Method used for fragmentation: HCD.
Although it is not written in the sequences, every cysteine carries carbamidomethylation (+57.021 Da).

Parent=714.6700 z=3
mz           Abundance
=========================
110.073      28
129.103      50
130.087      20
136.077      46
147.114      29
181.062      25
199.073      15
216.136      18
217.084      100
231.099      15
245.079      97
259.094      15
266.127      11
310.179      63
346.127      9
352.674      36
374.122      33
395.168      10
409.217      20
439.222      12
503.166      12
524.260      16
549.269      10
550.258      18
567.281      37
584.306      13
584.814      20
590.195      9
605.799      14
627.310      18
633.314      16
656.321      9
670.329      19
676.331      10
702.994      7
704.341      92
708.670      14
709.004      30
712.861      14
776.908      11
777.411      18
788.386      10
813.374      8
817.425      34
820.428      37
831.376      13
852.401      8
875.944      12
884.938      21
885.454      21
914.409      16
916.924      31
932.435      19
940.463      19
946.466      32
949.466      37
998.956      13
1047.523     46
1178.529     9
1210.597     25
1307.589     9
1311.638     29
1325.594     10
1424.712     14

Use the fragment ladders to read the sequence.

Since the precursor at m/z 714.6700 has charge 3+, its neutral mass is 2140.988 Da.

y ladder (C-terminus first), start = water + proton (19.018):
y1 147.114: +128.096 = K
y2 310.179: +163.065 = Y
y3 439.222: +129.043 = E
y4 567.281: +128.059 = Q
y5 704.341: +137.060 = H
y6 817.425: +113.084 = L/I
y7 946.466: +129.041 = E
y8 1047.523: +101.057 = T
y9 1210.597: +163.074 = Y
y10 1311.638: +101.041 = T
y11 1424.712: +113.074 = L/I
MH+ exceeds the last y ion by 717.28, corresponding to an unassigned stretch

Stepping through the b ions from the N-terminus, beginning from a proton (1.007):
b2 245.079: +244.072 = a gap that may be D + E, or M(+15.99) + P (this step gives no order)
b3 374.122: +129.043 = E
b4 503.166: +129.044 = E
b5 590.195: +87.029 = S
b7 831.376: +241.181 = a gap that may be K + L/I (this step gives no order)
b8 932.435: +101.059 = T
b? 1325.594: +393.159 = an unassigned stretch

Joining the ladders at b 590.195 and y 1424.712: 128.10 = K

These steps get as far as [244.072 Da]EESKLTYTELHQEYK, leaving the gaps open. Each L may be isoleucine.

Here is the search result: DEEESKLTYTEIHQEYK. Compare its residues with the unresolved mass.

Gap 244.072 -> DE (244.070)
The peptide's calculated mass is 2140.980 Da.

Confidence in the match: firm, 99%
Annotated peaks:
147.114 → y1
310.179 → y2
439.222 → y3
567.281 → y4
704.341 → y5
352.674 → y5(2+)
817.425 → y6
409.217 → y6(2+)
946.466 → y7
1047.523 → y8
524.260 → y8(2+)
1210.597 → y9
605.799 → y9(2+)
1311.638 → y10
656.321 → y10(2+)
1424.712 → y11
712.861 → y11(2+)
776.908 → y12(2+)
820.428 → y13(2+)
884.938 → y14(2+)
949.466 → y15(2+)
633.314 → y15(3+)
676.331 → y16(3+)
245.079 → b2
374.122 → b3
503.166 → b4
590.195 → b5
831.376 → b7
932.435 → b8
1325.594 → b11
852.401 → b14(2+)
916.924 → b15(2+)
129.103 → y1-18
130.087 → y1-17
549.269 → y4-18
550.258 → y4-17
875.944 → y14-18(2+)
940.463 → y15-18(2+)
813.374 → b7-18
914.409 → b8-18
1178.529 → b10-18
1307.589 → b11-18
217.084 → a2
346.127 → a3
708.670 → parent-18(3+)
709.004 → parent-17(3+)
216.136 → int. SK
231.099 → int. TE
259.094 → int. EE
266.127 → int. HQ
395.168 → int. HQE
110.073 → Imm-H
136.077 → Imm-Y
777.411 → y12(2+) isotope